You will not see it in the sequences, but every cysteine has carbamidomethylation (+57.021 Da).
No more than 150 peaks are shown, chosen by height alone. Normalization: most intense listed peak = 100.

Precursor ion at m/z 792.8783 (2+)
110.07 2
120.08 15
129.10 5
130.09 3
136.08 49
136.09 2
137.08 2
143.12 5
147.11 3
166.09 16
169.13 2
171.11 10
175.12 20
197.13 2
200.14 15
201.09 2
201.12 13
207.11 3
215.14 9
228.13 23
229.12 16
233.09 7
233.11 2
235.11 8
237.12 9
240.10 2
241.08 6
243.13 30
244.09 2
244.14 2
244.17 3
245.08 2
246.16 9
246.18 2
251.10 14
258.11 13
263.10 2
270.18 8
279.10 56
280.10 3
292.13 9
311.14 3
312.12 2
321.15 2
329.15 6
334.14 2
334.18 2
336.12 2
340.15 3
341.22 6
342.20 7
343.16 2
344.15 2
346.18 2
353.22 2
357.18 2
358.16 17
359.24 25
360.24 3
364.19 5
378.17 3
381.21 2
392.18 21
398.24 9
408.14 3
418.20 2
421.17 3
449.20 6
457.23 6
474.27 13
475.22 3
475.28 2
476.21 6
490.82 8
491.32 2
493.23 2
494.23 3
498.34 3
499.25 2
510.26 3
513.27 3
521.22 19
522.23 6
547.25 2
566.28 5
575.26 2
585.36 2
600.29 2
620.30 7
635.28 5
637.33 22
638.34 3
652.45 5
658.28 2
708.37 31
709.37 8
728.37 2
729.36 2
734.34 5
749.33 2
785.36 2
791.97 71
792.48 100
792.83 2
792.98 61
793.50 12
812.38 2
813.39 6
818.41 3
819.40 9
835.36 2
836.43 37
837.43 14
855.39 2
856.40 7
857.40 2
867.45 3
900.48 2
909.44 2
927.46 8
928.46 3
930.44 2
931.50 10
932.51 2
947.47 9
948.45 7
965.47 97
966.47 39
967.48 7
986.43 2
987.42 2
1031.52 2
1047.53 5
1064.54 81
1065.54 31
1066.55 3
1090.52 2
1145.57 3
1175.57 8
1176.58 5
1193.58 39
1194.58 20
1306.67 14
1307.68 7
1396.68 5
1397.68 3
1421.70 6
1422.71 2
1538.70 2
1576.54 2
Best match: YDLEVEQAYDLAR
Estimated confidence: confident
Modified residues: none; Monoisotopic mass: 1583.7468 Da; Mass error: -3.0 ppm; Bond coverage: 12 of 12; From protein: Proteasome subunit beta type-5 (PSMB5, P28074); Location: 204-216; Organism: Homo sapiens; Observed mass: 1583.742 Da
Peak identities:
136.08  immonium Y
137.08  immonium Y isotope
175.12  y1
201.12  internal DL-CO
207.11  internal AY-CO
215.14  internal LE-CO
229.12  internal DL
235.11  internal AY
240.10  internal EQ-H2O
243.13  internal LE
244.14  internal LE isotope
246.16  y2
251.10  a2
258.11  internal EQ
279.10  b2
280.10  b2 isotope
311.14  internal EQA-H2O
329.15  internal EQA
340.15  internal DLE-H2O
342.20  internal LEV
346.18  y6-NH3++
357.18  internal VEQ
358.16  internal DLE
359.24  y3
360.24  y3 isotope
364.19  a3
392.18  b3
457.23  internal DLEV
474.27  y4
493.23  a4
521.22  b4
522.23  b4 isotope
620.30  b5
637.33  y5
638.34  y5 isotope
708.37  y6
709.37  y6 isotope
749.33  b6
818.41  y7-H2O
819.40  y7-NH3
836.43  y7
837.43  y7 isotope
947.47  y8-H2O
948.45  y8-NH3
965.47  y8
966.47  y8 isotope
967.48  y8 2nd isotope
1064.54  y9
1065.54  y9 isotope
1066.55  y9 2nd isotope
1175.57  y10-H2O
1193.58  y10
1194.58  y10 isotope
1306.67  y11
1307.68  y11 isotope
1421.70  y12
1422.71  y12 isotope

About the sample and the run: Sample source (organism): Homo sapiens. Sample details: run type: fraction series; strain: Hep3B; material: cells; health: hepatocellular carcinoma; method: Q Exactive, data-dependent LC-MS/MS; fraction: fraction 22. Acquired with HCD fragmentation.